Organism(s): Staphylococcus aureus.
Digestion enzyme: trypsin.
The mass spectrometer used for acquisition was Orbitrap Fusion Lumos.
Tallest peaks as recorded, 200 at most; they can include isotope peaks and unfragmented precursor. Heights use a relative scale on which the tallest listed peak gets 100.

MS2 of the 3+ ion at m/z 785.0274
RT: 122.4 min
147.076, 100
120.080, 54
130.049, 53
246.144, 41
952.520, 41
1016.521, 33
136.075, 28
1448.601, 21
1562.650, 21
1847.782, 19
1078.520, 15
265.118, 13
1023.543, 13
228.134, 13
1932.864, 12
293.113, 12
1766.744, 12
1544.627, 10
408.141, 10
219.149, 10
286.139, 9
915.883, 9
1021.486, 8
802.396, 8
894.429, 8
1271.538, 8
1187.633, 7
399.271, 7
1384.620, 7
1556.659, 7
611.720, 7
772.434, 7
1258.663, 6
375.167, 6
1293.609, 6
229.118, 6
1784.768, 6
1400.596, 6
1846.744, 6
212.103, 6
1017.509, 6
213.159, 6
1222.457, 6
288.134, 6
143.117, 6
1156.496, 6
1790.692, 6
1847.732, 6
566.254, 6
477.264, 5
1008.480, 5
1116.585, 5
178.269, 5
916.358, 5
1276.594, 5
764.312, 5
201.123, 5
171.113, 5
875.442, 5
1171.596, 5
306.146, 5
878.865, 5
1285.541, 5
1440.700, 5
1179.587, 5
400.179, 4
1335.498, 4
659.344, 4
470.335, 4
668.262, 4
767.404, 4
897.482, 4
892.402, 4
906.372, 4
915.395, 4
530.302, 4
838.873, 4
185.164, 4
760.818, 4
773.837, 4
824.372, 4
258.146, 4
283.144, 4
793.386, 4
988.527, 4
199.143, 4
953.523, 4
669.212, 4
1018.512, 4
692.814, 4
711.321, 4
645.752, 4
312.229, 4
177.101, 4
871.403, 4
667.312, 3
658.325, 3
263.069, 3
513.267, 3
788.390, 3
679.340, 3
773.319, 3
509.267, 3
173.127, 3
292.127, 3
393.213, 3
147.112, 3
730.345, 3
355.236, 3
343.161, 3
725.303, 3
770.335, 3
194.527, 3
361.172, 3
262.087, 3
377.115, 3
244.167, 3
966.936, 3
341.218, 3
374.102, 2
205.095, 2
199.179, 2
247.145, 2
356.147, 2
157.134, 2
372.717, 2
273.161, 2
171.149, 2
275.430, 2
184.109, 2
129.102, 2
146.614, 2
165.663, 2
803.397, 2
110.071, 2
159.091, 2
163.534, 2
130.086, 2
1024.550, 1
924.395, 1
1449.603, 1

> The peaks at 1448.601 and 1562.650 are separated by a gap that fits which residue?
Gap of 114.049 observed, consistent with residue mass 114.043 for asparagine (N).

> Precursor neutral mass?
2352.060 Da; that is (m/z − 1.00728) times 3.

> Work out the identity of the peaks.
147.08 y1+, 246.14 y2+, 393.21 y3+, 293.11 b2+, 408.14 b3+, 669.21 b5+, 611.72 b10++, 1335.50 b11+, 668.26 b11++, 1448.60 b12+, 1562.65 b13+, 1847.78 b16+, 924.40 b16++, 130.05 y1-NH3+, 228.13 y2-H2O+, 229.12 y2-NH3+, 1544.63 b13-H2O+, 773.32 b13-NH3++, 915.40 b16-H2O++, 915.88 b16-NH3++, 265.12 a2+, 143.12 internal GI-CO, 171.11 internal GI, 219.15 internal FV-CO, 247.15 internal FV, 262.09 internal M[+15.9949]N, 263.07 internal DM[+15.9949], 286.14 internal LDG, 341.22 internal LLN, 343.16 internal NLD, 377.12 internal DM[+15.9949]N, 110.07 immonium H, 120.08 immonium F, 136.08 immonium Y, 1449.60 b12+ isotope

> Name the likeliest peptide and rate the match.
{"YEDM[+15.9949]NTGEEHLLNLDGIFVQ": "firm, 99%"}

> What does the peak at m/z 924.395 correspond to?
mz=924.395; ion=b16++; description=the first 16 residues (YEDMNTGEEHLLNLDG), charge 2+